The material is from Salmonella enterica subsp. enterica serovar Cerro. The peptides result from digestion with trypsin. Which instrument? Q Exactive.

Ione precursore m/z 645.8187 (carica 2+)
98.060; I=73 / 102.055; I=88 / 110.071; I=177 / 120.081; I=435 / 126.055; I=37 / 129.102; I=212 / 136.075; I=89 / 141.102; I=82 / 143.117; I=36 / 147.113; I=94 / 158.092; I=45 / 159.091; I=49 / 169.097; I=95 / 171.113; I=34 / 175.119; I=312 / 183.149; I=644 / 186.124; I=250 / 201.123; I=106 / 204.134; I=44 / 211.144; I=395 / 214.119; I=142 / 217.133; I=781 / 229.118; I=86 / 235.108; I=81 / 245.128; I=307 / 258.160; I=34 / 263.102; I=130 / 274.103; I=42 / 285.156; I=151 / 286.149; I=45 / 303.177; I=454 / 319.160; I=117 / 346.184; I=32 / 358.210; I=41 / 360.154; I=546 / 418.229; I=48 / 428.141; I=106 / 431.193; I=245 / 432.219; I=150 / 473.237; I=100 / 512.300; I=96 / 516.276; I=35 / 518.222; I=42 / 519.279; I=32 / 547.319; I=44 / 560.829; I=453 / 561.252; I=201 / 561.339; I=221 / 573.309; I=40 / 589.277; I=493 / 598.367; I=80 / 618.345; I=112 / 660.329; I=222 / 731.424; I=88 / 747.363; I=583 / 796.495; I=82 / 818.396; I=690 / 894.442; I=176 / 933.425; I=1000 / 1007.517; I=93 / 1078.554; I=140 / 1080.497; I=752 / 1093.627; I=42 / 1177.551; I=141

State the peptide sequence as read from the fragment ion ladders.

The precursor ion (m/z 645.8187, charge 2+) has a neutral mass of 1289.623 Da.

The y series goes from the C-terminus, and its starting value is water plus a proton (19.018):
y1 175.119: +156.101 = R
y2 303.177: +128.058 = Q
y3 432.219: +129.042 = E
y4 561.252: +129.033 = E
y5 660.329: +99.077 = V
y6 747.363: +87.034 = S
y7 818.396: +71.033 = A
y8 933.425: +115.029 = D
y9 1080.497: +147.072 = F
y10 1177.551: +97.054 = P
Remaining mass between the last y ion and MH+: 113.08 = L/I

Reading from the N-terminal end, the b series starts at a proton (1.007):
b2 211.144: +210.137 = possibly L/I + P
b3 358.210: +147.066 = F
b4 473.237: +115.027 = D

It matches LPFDASVEEQR, which is 1289.625 Da by calculation. The ladders do not distinguish L from I.

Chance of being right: 99%
Ion assignments: 175.12: y1 +R | 303.18: y2 +Q | 432.22: y3 +E | 561.25: y4 +E | 660.33: y5 +V | 747.36: y6 +S | 818.40: y7 +A | 933.43: y8 +D | 1080.50: y9 +F | 1177.55: y10 +P | 589.28: y10 2+ | 211.14: b2 +LP | 358.21: b3 +F | 473.24: b4 +D | 158.09: y1-NH3 | 286.15: y2-NH3 | 183.15: a2 | 201.12: int. VE-CO | 217.13: int. PF-CO | 229.12: int. VE | 235.11: int. FD-CO | 245.13: int. PF | 263.10: int. FD | 274.10: int. DAS | 360.15: int. PFD | 431.19: int. PFDA | 518.22: int. PFDAS | 102.06: imm E | 120.08: imm F